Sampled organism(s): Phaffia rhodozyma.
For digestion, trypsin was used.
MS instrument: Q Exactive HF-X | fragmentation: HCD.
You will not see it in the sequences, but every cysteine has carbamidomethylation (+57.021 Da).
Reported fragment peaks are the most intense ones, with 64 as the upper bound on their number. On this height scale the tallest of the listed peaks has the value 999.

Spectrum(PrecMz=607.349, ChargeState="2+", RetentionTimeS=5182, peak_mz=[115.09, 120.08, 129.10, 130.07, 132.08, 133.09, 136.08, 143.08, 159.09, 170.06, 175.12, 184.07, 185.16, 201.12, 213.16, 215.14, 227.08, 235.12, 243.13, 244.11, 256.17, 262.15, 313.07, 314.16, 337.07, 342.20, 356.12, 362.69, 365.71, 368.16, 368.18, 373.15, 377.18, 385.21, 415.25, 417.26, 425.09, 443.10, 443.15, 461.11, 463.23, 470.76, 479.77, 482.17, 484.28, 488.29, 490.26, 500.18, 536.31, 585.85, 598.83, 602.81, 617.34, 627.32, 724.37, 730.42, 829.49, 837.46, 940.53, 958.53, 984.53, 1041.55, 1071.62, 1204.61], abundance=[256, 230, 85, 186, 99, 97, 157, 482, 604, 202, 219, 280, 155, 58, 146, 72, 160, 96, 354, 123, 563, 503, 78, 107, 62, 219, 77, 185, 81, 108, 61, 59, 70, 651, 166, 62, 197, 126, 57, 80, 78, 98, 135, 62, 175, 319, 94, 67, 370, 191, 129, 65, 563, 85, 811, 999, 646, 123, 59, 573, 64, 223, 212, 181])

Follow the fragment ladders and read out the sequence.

Taking the precursor at m/z 607.349 with its charge of 2+, we get a neutral mass of 1212.683 Da.

y-ion series, C-terminus onward, starting at 19.018 (water plus a proton):
y1 175.12: +156.10 = R
y3 417.26: +242.14 = a mass that would fit E + L/I, or K + N
y4 488.29: +71.03 = A
y5 617.34: +129.05 = E
y6 730.42: +113.08 = L/I
y7 829.49: +99.07 = V
y8 958.53: +129.04 = E
y9 1071.62: +113.09 = L/I
The last y ion falls 142.07 short of MH+, which corresponds to tentatively A + A

b ladder (N-terminus first), start = proton (1.007):
b? 143.08: +142.07 = tentatively A + A
b? 256.17: +113.09 = L/I
b? 385.21: +129.04 = E
b? 484.28: +99.07 = V

Result: {142.07}LEVLEA{242.14}R, incomplete where a mass is shown. Any L could be I.

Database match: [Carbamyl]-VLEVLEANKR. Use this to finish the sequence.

[Carbamyl]-V accounts for the 142.07 gap (calc. 142.074).
NK accounts for the 242.14 gap (calc. 242.138).
Its calculated mass is 1212.683 Da, and the precursor gives 1212.683.

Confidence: probable, 85%
Peak identities:
- 115.09: a1
- 143.08: b1
- 175.12: y1
- 185.16: internal VL-CO
- 213.16: internal VL
- 215.14: internal LE-CO
- 243.13: internal LE
- 256.17: b2
- 342.20: internal LEV
- 365.71: y6^2+
- 385.21: b3
- 415.25: y7^2+
- 417.26: y3
- 470.76: y8-H2O^2+
- 479.77: y8^2+
- 484.28: b4
- 488.29: y4
- 536.31: y9^2+
- 598.83: parent-NH3^2+
- 617.34: y5
- 730.42: y6
- 829.49: y7
- 940.53: y8-H2O
- 958.53: y8
- 1071.62: y9